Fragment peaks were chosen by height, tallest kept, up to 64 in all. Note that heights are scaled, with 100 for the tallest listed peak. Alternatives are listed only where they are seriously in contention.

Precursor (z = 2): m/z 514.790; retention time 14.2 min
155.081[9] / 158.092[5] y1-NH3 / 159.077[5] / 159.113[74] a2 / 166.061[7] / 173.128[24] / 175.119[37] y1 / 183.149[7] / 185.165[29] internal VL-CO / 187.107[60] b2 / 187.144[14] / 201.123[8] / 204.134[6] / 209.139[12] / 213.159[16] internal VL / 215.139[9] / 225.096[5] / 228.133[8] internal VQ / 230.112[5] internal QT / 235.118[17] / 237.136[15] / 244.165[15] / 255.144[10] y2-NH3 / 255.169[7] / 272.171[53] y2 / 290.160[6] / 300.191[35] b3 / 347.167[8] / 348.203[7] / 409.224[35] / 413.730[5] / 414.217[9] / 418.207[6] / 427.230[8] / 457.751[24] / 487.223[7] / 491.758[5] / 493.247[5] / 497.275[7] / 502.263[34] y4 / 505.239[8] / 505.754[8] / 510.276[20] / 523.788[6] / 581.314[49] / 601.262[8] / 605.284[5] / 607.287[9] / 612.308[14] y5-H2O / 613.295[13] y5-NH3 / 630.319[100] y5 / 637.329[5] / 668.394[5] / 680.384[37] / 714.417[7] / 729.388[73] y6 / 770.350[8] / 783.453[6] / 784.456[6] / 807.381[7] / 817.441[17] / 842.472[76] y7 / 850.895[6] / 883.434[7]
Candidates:
#1 SVLVQTEPR (very high, 99%)
Modifications: none; Elemental formula: C44H77N13O15; Bond coverage: 6 of 8; Source protein: 2-hydroxyacyl-CoA lyase (LOC107825460, A0A1S4D325); Position in protein: 415-423; Precursor neutral mass: 1027.565 Da; Order not shown by the fragments: S1-V2, T6-E7

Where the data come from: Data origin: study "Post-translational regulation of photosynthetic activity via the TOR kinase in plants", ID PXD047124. The sample was prepared from Nicotiana benthamiana. Experimental condition: material: leaf; treatment: vehicle (DMSO). For digestion, trypsin was used. The peptide ions were fragmented by HCD; the mass spectrometer was Q Exactive.